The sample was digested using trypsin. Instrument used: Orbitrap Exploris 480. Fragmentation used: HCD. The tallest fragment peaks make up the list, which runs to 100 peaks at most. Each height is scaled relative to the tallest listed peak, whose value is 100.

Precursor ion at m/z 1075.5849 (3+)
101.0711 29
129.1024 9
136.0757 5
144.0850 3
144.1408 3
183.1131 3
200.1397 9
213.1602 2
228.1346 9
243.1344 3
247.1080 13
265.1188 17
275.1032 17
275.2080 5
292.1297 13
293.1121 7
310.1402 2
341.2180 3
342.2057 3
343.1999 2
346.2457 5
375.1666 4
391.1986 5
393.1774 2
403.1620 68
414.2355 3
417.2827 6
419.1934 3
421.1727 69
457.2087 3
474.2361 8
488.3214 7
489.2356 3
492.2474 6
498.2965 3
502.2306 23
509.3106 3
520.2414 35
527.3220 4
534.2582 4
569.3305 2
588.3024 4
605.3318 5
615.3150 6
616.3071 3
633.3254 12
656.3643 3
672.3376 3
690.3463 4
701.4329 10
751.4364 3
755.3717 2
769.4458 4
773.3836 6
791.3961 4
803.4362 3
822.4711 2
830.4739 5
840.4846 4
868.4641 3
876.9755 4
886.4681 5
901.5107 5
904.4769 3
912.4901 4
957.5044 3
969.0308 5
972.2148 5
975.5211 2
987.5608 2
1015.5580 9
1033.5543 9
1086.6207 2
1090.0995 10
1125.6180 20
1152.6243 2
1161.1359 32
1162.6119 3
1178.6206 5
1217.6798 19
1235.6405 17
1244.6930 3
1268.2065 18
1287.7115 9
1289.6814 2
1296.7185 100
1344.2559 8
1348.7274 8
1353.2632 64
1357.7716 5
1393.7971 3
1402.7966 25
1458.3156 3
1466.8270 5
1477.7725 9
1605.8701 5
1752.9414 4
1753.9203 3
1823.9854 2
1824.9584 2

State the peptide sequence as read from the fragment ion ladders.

The 3+ precursor ion, m/z 1075.5849, has neutral mass 3223.733 Da.

The y ions, taken from the C-terminus, build up from water plus a proton (19.018):
y2 275.2080: +256.1902 = perhaps K + K
y3 346.2457: +71.0377 = A
y4 417.2827: +71.0370 = A
y5 488.3214: +71.0387 = A
y? 701.4329: +213.1115 = tentatively G + R, or N + V, order unknown
y? 830.4739: +129.0410 = E
y? 901.5107: +71.0368 = A
y? 1015.5580: +114.0473 = N
y? 1178.6206: +163.0626 = Y
y? 1235.6405: +57.0199 = G
y? 1348.7274: +113.0869 = L/I
y? 1477.7725: +129.0451 = E
y? 1605.8701: +128.0976 = K
y? 1752.9414: +147.0713 = F
y? 1823.9854: +71.0440 = A
Remainder from the last y ion to MH+: 1400.75 = a gap, not read here

b series, read from the N-terminus, beginning at a proton (1.007):
b2 293.1121: +292.1048 = tentatively E + Y, order unknown
b3 421.1727: +128.0606 = Q
b4 520.2414: +99.0687 = V
b5 633.3254: +113.0840 = L/I
b6 690.3463: +57.0209 = G
b7 791.3961: +101.0498 = T
b8 904.4769: +113.0808 = L/I
b9 975.5211: +71.0442 = A

Joining the ladders at b 975.5211 and y 1823.9854: 426.24 = a gap, not read here

Together the steps give [292.1048]QVLGTLA[426.24]AFKELGYNAE[213.1115]AAA[256.1902], with each open stretch written as its mass. Any L could be I.

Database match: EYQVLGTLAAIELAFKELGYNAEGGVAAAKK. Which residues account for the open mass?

EY weighs 292.106, for the gap of 292.1048.
AIEL weighs 426.248, for the gap of 426.24.
GGV weighs 213.111, for the gap of 213.1115.
KK weighs 256.190, for the gap of 256.1902.
Total: 3223.713 Da calculated, 3223.733 Da from the precursor.

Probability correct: 99%
Peak identities: imm. Q at 101.07; y1-H2O+ at 129.10; imm. Y at 136.08; int AK at 200.14; int VL at 213.16; int QV at 228.13; int IE at 243.13; a2+ at 265.12; b2-H2O+ at 275.10; y2+ at 275.21; int YQ at 292.13; b2+ at 293.11; int QVL at 341.22; int GTLA at 343.20; y3+ at 346.25; int YQV at 391.20; a3+ at 393.18; b3-H2O+ at 403.16; y4+ at 417.28; b3+ at 421.17; y5+ at 488.32; a4+ at 492.25; b4-H2O+ at 502.23; b4+ at 520.24; a5+ at 605.33; b5-H2O+ at 615.32; b5-NH3+ at 616.31; b5+ at 633.33; b6-H2O+ at 672.34; b6+ at 690.35; y8+ at 701.43; b7-H2O+ at 773.38; b7+ at 791.40; y16++ at 803.44; y9+ at 830.47; y17-NH3++ at 868.46; y17++ at 876.98; b8-H2O+ at 886.47; y10+ at 901.51; b8+ at 904.48; y18++ at 912.49; b9-H2O+ at 957.50; y19++ at 969.03; b9+ at 975.52; y11+ at 1015.56; y20++ at 1033.55; y21++ at 1090.10; y22++ at 1125.62; y23-NH3++ at 1152.62; y23++ at 1161.14; b21++ at 1162.61; y12+ at 1178.62; y24++ at 1217.68; y13+ at 1235.64; y25++ at 1268.21; y26-H2O++ at 1287.71; y26++ at 1296.72; y27-H2O++ at 1344.26; y14+ at 1348.73; y27++ at 1353.26; y28-H2O++ at 1393.80; y28++ at 1402.80; y29-NH3++ at 1458.32; y29++ at 1466.83; y15+ at 1477.77; y16+ at 1605.87; y17+ at 1752.94; y18+ at 1823.99